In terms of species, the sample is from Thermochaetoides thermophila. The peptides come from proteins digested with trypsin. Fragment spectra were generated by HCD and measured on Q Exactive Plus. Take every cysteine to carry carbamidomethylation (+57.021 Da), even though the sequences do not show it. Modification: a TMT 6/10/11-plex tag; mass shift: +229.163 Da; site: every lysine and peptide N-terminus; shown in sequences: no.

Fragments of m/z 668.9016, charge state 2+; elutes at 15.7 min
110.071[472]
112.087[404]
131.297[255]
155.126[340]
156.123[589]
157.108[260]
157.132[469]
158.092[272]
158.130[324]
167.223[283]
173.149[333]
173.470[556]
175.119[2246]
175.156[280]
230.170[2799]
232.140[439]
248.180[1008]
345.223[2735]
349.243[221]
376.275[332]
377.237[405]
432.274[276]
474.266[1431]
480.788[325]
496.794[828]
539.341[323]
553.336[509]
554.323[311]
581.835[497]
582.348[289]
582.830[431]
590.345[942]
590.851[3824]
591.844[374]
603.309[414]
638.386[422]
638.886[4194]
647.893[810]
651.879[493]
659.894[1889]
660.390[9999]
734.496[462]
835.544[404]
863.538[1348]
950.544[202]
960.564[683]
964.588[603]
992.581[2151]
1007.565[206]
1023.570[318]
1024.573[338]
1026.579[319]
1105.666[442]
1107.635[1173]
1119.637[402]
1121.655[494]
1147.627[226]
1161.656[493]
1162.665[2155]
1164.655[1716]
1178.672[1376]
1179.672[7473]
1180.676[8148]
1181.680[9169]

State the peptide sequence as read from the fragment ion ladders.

The neutral mass is 1335.789 Da for the 2+ precursor at m/z 668.9016.

Start at 19.018 (water plus a proton) and follow the y series from the C-terminus:
y1 175.119: +156.101 = R
y2 232.140: +57.021 = G
y3 345.223: +113.083 = L/I
y4 474.266: +129.043 = E
y5 603.309: +129.043 = E
y6 960.564: +357.255 = K(+229.16)
Interval from the last y ion to the full peptide (MH+): 376.23 = F with the terminal +229.16

b-ion ladder, read starting at the N-terminus, from a single proton (1.007):
b1 377.237: +376.230 = F with the terminal +229.16
b2 734.496: +357.259 = K(+229.16)
b3 863.538: +129.042 = E
b4 992.581: +129.043 = E
b5 1105.666: +113.085 = L/I
How far from the last b ion to MH+ minus water? 213.12 = a gap that could be G + R, or N + V

Match: FKEELGR, calculated mass 1335.792 Da. The steps do not tell L from I, so the letters chosen there are not shown by the ladders.

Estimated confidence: very strong
Marked peaks:
imm. R-NH3	112.087
y1-H2O	157.108
y1-NH3	158.092
y1	175.119
intact tag	230.170
y2	232.140
y3	345.223
a1	349.243
b1	377.237
y4	474.266
y6++	480.788
b4++	496.794
b5++	553.336
y5	603.309
precursor-H2O++	659.894
precursor-NH3++	660.390
b2	734.496
a3	835.544
b3	863.538
y6	960.564
a4	964.588
b4	992.581
b5	1105.666